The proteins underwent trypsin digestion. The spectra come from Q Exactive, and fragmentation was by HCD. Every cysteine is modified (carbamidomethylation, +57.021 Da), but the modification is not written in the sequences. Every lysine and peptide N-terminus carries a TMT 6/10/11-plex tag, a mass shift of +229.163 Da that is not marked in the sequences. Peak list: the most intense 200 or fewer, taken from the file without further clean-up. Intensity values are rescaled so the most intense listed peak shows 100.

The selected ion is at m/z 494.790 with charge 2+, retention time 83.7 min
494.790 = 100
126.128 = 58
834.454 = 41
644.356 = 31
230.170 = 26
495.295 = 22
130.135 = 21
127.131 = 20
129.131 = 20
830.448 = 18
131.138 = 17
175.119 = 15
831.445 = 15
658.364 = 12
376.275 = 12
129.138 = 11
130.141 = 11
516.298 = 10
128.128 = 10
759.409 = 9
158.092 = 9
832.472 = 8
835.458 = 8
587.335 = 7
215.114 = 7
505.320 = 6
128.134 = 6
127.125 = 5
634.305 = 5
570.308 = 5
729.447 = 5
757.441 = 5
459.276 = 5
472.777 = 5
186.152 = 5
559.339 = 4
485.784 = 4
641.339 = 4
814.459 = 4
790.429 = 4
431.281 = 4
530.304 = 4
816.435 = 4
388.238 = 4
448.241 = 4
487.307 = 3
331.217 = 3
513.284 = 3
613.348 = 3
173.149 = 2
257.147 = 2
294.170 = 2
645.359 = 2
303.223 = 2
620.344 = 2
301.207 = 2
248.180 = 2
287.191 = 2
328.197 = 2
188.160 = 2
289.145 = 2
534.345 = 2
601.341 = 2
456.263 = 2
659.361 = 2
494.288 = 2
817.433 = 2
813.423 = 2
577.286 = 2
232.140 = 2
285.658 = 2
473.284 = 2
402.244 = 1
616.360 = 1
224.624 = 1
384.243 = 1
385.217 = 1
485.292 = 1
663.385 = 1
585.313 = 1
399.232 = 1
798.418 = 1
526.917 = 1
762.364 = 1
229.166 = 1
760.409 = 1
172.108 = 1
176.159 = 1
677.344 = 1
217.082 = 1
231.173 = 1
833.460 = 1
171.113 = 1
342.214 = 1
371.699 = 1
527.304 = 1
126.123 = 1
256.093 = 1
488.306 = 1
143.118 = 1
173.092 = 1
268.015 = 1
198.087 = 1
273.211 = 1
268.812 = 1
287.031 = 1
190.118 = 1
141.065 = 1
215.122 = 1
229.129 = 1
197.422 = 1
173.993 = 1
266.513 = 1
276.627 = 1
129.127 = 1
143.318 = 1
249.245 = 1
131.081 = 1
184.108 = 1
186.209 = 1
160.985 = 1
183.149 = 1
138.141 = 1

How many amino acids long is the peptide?
Number of residues: 9.

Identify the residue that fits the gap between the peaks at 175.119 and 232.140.
They sit 57.021 apart, and that matches glycine (G) (residue mass 57.021).

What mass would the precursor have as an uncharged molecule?
The calculation (m/z − 1.00728) × 2 returns 987.565 Da.

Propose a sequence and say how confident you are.
TGAGAGLGR
Chance of being right: 99%
Runners-up: none close

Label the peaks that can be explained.
494.790 → parent++
126.128 → reporter
644.356 → b6
230.170 → whole tag
495.295 → parent++ isotope
130.135 → reporter
127.131 → reporter
129.131 → reporter
131.138 → reporter
175.119 → y1
658.364 → y8
129.138 → reporter
130.141 → reporter
516.298 → b4
128.128 → reporter
158.092 → y1-NH3
587.335 → b5
215.114 → y2-NH3
128.134 → reporter
127.125 → reporter
729.447 → a7
757.441 → b7
459.276 → b3
559.339 → a5
485.784 → parent-H2O++
641.339 → y8-NH3
814.459 → b8
431.281 → a3
530.304 → y6
388.238 → b2
331.217 → b1
645.359 → b6 isotope
303.223 → a1
328.197 → y3-NH3
601.341 → y7
659.361 → y8 isotope
232.140 → y2
473.284 → y5
402.244 → y4
616.360 → a6
385.217 → y4-NH3
231.173 → whole tag isotope
126.123 → reporter
488.306 → a4
129.127 → reporter

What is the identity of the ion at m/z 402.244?
For m/z 402.244, the assignment is y4: the last 4 residues (GLGR), charge 1+.

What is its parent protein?
Peroxisomal multifunctional enzyme type 2 (HSD17B4, P51659), residues 15 to 23.

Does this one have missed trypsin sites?
Count: 0.

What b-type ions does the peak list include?
b1, b2, b3, b4, b5, b6, b7 and b8.